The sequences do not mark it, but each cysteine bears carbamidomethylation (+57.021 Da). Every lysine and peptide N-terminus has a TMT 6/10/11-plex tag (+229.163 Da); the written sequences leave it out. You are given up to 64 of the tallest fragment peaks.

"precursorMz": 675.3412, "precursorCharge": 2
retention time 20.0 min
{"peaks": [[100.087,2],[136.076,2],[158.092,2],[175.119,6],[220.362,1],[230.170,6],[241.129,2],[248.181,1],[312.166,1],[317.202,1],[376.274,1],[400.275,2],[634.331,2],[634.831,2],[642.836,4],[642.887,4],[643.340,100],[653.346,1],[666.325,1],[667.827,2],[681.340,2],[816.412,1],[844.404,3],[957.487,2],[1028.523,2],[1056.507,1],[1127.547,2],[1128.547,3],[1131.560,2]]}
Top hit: SSNYYLAM[+15.9949]R
ID confidence: probable, 90%
Alternative assignments: n/a
Mods: oxidation on M8; Theoretical neutral mass: 1348.6648 Da; Explained intensity: 80%; Cleavages seen: 6 of 8; Protein match: Uncharacterized protein (E8L03_08700, A0ABX6NEH1); Residues: 2-10; Precursor neutral mass: 1348.668 Da
Fragment annotation: 136.076 = imm. Y | 158.092 = y1-NH3+ | 175.119 = y1+ | 230.170 = whole tag | 317.202 = b1+ | 643.340 = parent-CH4SO++ | 653.346 = a4+ | 681.340 = b4+ | 816.412 = a5+ | 844.404 = b5+ | 957.487 = b6+ | 1028.523 = b7+

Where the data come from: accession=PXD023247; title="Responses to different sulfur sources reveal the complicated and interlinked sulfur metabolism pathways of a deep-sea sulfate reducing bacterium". Origin (species): Oceanidesulfovibrio marinus. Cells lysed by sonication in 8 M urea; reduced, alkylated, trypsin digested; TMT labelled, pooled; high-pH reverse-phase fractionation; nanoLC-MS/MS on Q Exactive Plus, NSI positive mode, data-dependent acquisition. Recorded for this sample: run type: fraction series; strain: CS1; material: cells. The proteins had been digested by trypsin. Instrument: Q Exactive Plus, HCD.